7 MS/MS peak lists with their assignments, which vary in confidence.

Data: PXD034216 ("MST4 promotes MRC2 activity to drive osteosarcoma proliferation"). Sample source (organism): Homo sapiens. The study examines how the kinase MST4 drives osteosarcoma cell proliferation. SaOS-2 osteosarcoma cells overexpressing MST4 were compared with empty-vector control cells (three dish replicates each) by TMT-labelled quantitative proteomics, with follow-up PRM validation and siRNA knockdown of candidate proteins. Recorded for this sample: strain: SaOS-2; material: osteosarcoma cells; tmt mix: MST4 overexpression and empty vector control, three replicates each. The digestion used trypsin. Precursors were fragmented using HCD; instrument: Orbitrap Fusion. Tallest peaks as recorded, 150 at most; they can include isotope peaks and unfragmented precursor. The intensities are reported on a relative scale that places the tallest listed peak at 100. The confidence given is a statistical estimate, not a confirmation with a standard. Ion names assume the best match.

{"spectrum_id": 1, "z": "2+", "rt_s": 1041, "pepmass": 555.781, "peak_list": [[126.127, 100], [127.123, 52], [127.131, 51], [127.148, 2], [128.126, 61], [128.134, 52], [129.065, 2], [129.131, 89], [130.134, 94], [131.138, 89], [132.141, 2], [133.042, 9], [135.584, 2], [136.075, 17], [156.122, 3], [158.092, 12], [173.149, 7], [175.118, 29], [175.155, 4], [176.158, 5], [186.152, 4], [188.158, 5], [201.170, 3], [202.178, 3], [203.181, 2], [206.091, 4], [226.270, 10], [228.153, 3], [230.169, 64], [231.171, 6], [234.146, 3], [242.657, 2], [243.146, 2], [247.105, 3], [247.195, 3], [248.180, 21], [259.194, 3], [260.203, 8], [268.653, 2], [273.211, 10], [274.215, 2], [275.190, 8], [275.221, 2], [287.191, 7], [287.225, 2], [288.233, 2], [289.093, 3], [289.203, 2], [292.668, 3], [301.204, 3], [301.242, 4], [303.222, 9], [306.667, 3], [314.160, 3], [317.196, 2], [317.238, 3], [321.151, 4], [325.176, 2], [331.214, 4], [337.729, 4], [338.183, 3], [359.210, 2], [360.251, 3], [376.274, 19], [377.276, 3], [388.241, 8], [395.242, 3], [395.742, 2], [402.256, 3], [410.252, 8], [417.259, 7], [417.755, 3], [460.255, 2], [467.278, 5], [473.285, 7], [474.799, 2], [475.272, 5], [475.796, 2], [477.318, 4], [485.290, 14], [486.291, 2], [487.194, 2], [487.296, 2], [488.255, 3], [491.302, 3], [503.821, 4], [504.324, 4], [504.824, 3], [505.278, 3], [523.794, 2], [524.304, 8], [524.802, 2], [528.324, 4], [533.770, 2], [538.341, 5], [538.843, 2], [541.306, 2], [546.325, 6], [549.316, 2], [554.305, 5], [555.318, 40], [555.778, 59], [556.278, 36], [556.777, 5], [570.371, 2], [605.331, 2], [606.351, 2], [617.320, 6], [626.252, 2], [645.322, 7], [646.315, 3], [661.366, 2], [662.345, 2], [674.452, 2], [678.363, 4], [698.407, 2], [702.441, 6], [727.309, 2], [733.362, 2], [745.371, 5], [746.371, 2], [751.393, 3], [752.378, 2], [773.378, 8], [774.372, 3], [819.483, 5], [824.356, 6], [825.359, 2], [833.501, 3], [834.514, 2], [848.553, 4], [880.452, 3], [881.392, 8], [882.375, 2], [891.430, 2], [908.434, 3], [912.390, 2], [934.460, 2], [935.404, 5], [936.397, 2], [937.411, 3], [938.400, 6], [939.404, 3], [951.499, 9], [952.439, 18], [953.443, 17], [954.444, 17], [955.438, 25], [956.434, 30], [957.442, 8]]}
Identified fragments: y(1) (175.118), y(2) (338.183), b(1) (287.191), b(3) (485.290), b(4) (645.322), b(5) (773.378), y(1)-NH3 (158.092), y(2)-NH3 (321.151), b(3)-H2O (467.278), a(1) (259.194), precursor++ (555.778), C(cam) immonium (133.042), Y immonium (136.075), whole tag (230.169), reporter (126.127), reporter (127.123), reporter (127.131), reporter (128.126), reporter (128.134), reporter (129.131), reporter (130.134), reporter (131.138), reporter M+1 (132.141), whole tag M+1 (231.171), b(3) M+1 (486.291), precursor++ M+1 (556.278), precursor++ M+2 (556.777)
ID: [TMT6plex]-GPTC[Carbamidomethyl]QYR (85%)
Chemical formula: C44[13C]4H76N13[15N]O14S
Bond coverage: 5 of 6
Precursor neutral mass: 1109.547 Da

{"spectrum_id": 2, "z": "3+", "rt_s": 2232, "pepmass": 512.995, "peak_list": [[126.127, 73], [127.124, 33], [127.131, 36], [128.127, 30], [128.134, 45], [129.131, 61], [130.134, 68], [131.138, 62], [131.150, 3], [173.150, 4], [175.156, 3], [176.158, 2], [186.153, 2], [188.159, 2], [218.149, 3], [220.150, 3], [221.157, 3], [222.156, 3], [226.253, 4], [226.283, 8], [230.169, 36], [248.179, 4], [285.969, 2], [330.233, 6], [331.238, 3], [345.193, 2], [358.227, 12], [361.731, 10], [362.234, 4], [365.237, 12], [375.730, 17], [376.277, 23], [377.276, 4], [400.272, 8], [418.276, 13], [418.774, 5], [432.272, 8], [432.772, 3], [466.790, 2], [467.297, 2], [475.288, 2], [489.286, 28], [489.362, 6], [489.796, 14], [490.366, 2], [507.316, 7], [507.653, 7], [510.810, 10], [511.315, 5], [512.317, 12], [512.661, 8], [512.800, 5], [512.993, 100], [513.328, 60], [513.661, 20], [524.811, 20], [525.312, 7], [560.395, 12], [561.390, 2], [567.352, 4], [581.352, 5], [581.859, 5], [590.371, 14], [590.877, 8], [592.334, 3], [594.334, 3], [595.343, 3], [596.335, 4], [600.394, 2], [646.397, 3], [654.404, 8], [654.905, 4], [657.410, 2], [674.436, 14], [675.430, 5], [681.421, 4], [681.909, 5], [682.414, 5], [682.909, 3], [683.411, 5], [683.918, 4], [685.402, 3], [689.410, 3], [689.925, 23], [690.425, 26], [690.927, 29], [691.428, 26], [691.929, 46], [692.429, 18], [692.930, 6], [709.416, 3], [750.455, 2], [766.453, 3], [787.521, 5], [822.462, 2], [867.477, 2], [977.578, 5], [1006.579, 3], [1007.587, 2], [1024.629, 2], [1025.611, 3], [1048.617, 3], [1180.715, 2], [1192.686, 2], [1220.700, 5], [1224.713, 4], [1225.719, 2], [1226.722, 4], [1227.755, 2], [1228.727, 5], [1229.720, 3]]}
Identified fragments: y(1) (376.277), y(2) (489.362), y(3) (560.395), y(4) (674.436), b(3)++ (432.272), b(4) (977.578), b(5) (1048.617), b(5)++ (524.811), b(6)++ (581.352), y(4)-NH3 (657.410), precursor-NH3+++ (507.316), precursor+++ (512.993), whole tag (230.169), reporter (126.127), reporter (127.124), reporter (127.131), reporter (128.127), reporter (128.134), reporter (129.131), reporter (130.134), reporter (131.138), reporter (131.150), y(1) M+1 (377.276), b(3)++ M+1 (432.772), y(2) M+1 (490.366), precursor-NH3+++ M+1 (507.653), precursor+++ M+1 (513.328), precursor+++ M+2 (513.661), b(5)++ M+1 (525.312), b(6)++ M+1 (581.859)
ID: [TMT6plex]-EFK[TMT6plex]NALK[TMT6plex] (50%)
Precursor neutral mass: 1535.963 Da

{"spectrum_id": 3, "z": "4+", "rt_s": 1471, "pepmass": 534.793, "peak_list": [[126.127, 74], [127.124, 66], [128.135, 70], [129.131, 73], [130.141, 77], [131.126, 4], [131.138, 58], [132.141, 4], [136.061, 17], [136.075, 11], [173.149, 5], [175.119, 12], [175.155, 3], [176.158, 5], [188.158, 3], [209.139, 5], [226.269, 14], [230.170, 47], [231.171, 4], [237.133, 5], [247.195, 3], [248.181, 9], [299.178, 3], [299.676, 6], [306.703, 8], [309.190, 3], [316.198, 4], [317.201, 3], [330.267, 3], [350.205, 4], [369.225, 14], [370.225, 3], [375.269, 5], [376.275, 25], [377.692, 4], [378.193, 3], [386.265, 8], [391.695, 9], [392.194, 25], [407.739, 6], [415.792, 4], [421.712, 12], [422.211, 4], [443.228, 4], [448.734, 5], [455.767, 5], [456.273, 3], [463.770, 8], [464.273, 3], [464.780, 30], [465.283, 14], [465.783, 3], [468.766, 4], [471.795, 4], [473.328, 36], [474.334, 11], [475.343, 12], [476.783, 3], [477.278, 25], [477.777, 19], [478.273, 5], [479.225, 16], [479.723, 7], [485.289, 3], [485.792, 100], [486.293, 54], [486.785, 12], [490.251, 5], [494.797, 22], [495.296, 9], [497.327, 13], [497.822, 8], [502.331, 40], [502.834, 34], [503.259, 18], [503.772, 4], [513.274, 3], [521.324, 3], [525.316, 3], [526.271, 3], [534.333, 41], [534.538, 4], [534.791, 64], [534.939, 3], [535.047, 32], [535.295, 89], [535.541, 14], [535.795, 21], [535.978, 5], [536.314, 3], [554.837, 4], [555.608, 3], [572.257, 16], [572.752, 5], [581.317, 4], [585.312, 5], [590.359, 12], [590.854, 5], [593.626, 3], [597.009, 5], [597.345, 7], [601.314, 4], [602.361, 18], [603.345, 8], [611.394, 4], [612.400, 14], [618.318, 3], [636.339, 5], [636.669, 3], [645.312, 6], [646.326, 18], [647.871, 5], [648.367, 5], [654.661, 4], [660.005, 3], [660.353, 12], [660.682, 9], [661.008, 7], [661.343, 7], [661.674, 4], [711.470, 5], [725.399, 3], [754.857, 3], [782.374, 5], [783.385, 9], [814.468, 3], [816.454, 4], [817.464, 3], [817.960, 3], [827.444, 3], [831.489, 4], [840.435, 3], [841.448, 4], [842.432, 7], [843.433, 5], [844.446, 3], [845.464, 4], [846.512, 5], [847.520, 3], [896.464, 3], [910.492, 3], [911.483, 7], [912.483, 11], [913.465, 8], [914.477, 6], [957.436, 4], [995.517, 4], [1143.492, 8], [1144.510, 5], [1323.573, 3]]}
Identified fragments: no assignments
ID: no peptide assigned
Precursor neutral mass: 2135.143 Da

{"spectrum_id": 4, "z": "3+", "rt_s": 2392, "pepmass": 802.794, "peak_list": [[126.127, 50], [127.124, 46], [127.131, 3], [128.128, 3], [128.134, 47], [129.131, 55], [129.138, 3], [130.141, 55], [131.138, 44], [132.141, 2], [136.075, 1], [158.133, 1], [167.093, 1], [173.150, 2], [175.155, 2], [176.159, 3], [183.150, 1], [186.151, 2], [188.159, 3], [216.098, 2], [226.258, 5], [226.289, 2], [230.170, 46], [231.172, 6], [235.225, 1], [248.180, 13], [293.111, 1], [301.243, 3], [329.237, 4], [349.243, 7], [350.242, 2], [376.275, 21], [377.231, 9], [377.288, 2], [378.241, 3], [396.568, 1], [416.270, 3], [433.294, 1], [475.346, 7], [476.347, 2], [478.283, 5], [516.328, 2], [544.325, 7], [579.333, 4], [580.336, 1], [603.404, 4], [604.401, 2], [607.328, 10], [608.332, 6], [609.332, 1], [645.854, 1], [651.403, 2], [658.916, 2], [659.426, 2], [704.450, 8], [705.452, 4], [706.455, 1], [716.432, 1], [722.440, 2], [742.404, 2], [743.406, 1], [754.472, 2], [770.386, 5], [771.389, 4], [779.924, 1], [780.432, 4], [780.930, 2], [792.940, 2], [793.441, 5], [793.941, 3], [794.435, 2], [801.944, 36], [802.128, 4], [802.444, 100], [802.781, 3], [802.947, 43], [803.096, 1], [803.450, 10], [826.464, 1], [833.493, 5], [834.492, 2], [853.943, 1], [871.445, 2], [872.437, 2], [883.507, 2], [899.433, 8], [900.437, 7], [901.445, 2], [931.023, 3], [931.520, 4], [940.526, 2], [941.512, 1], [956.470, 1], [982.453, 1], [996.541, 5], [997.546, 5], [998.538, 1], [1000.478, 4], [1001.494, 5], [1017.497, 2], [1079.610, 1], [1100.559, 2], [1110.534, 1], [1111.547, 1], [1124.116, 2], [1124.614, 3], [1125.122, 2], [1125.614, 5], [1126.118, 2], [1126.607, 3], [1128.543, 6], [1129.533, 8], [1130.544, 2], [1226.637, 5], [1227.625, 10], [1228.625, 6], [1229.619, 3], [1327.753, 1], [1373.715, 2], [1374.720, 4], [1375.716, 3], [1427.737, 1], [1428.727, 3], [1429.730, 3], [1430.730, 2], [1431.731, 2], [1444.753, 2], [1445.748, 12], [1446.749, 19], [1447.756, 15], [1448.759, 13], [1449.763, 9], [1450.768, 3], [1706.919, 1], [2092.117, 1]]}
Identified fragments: no assignments
ID: none found
Precursor neutral mass: 2405.360 Da

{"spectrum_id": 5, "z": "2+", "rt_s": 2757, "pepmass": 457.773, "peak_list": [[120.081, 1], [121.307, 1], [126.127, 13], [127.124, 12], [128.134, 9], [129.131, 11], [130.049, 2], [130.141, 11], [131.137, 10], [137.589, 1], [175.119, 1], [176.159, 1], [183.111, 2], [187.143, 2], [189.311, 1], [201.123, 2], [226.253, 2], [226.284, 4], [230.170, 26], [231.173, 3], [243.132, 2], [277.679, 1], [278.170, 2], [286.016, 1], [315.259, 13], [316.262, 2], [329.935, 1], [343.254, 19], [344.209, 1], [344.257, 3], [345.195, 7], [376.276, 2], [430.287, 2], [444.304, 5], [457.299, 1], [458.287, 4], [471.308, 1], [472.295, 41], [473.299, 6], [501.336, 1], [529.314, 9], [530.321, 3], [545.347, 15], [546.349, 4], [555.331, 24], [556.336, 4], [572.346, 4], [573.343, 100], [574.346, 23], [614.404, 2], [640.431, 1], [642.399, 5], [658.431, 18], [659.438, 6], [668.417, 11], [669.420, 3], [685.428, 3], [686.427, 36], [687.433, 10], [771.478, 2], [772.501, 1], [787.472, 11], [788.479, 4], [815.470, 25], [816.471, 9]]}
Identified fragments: no assignments
ID: unknown
Precursor neutral mass: 913.531 Da

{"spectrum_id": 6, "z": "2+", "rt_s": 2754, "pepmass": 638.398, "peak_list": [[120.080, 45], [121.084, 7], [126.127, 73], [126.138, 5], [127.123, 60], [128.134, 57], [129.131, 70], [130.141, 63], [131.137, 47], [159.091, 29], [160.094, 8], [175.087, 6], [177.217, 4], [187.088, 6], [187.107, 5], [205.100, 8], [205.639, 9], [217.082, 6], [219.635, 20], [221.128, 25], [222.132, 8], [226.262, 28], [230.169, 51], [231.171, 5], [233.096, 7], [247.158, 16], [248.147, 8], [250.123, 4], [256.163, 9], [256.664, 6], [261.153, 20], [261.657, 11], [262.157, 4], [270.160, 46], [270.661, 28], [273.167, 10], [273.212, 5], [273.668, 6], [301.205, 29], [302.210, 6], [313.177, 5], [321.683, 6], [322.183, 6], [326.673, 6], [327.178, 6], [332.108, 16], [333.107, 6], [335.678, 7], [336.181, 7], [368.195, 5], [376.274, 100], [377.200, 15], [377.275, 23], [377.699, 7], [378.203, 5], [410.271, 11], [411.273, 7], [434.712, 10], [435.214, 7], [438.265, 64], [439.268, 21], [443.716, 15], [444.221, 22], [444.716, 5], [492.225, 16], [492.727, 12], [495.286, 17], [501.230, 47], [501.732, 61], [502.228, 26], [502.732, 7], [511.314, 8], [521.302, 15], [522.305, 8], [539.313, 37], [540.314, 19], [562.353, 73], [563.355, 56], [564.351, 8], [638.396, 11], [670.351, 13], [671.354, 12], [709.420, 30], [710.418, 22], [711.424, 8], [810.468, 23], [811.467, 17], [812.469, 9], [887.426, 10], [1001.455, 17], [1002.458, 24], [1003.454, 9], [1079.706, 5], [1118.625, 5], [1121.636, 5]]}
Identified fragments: no assignments
ID: no reliable match
Precursor neutral mass: 1274.781 Da

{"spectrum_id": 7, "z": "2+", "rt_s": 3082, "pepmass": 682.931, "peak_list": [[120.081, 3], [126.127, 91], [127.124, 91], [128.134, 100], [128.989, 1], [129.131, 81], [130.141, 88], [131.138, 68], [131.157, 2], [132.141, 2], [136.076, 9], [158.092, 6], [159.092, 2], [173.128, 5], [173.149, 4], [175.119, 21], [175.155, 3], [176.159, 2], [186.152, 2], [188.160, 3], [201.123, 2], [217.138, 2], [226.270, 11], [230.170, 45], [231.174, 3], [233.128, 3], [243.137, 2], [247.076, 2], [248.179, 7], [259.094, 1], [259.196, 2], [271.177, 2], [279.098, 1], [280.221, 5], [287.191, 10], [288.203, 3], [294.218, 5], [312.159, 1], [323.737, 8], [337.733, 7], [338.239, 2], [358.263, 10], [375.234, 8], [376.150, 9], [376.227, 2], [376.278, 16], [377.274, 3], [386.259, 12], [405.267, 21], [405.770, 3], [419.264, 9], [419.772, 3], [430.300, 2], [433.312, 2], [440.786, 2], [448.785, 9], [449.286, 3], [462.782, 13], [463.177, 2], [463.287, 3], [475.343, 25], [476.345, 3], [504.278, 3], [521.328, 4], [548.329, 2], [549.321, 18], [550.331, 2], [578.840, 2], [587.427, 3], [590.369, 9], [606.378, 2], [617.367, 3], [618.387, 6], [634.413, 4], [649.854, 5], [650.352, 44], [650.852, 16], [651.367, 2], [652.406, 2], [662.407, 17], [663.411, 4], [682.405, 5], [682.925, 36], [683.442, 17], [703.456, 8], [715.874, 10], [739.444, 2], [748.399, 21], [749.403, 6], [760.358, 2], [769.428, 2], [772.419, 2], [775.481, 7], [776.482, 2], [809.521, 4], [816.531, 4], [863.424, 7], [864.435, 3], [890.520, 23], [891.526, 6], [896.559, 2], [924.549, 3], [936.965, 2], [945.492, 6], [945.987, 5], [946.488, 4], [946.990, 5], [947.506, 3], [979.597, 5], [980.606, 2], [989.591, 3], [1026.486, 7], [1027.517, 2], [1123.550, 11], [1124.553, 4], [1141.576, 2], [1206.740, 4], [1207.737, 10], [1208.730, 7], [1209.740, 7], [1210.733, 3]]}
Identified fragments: no assignments
ID: no confident match
Precursor neutral mass: 1363.847 Da